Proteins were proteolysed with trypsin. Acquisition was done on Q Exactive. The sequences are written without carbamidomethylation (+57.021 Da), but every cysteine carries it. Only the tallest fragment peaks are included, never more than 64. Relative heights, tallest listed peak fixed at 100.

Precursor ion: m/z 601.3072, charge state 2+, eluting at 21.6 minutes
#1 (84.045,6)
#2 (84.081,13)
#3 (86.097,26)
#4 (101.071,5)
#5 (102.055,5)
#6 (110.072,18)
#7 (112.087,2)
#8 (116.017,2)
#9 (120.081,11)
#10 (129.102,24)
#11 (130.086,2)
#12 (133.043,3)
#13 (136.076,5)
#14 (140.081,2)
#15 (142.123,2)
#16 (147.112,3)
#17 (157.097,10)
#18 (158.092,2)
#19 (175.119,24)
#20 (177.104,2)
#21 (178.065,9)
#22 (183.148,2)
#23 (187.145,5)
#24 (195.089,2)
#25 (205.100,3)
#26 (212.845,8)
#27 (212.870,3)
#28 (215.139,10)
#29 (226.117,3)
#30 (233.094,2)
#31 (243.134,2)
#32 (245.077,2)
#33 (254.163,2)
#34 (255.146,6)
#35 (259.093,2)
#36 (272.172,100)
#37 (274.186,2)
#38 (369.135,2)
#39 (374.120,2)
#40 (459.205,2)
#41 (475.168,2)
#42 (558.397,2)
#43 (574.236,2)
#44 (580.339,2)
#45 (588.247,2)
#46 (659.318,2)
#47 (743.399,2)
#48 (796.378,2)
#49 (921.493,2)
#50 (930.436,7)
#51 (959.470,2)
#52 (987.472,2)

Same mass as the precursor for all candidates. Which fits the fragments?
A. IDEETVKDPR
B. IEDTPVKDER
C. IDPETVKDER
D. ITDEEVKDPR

The answer is D, ITDEEVKDPR. In terms of matched b and y ions, the counts are 4 for A, 5 for B, 1 for C and 8 for D.

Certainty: almost certain
What each peak is:
175.119  y1 +R
272.172  y2 +P
743.399  y6
987.472  y8 +DE
215.139  b2 +IT
459.205  b4 +DE
588.247  b5 +E
930.436  b8 +VKD
158.092  y1-17
255.146  y2-17
187.145  a2
245.077  DE internal
259.093  EE internal
374.120  DEE internal
475.168  TDEE internal
84.045  Imm-E-18
84.081  Imm-K-17
86.097  Imm-L/I
102.055  Imm-E
112.087  Imm-R-17